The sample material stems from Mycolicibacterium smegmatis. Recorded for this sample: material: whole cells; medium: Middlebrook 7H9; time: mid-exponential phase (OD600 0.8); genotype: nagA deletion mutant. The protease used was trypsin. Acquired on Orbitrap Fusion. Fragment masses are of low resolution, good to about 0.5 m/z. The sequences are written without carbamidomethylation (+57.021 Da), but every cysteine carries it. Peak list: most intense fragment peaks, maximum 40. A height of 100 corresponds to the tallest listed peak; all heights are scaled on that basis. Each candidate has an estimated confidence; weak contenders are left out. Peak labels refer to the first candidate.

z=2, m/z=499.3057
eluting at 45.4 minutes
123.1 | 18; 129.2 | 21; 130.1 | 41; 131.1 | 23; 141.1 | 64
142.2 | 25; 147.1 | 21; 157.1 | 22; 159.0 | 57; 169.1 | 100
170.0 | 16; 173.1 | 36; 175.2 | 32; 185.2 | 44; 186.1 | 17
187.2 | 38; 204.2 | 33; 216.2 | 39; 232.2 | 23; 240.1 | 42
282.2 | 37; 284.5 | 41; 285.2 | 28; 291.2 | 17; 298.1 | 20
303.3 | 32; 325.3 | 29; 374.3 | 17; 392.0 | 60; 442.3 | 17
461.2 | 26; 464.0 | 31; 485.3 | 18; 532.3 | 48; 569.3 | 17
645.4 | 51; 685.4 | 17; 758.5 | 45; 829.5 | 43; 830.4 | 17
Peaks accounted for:
y1 +K	147.1
y2 +G	204.2
y3 +V	303.3
y4 +A	374.3
y5 +S	461.2
y6 +A	532.3
y7 +L	645.4
y8 +L	758.5
y9 +A	829.5
y10^2 +P	464.0
b2 +AP	169.1
b3 +A	240.1
y3-H2O	285.2
a2	141.1
a4	325.3
y9 iso1	830.4
Potential peptides:
- APALLASAVGK: very high
Mods: none | Theoretical neutral mass: 996.5968 Da | Backbone bonds with an ion: 10 of 10 | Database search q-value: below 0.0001 | Observed mass: 996.597 Da | Order not shown by the fragments: none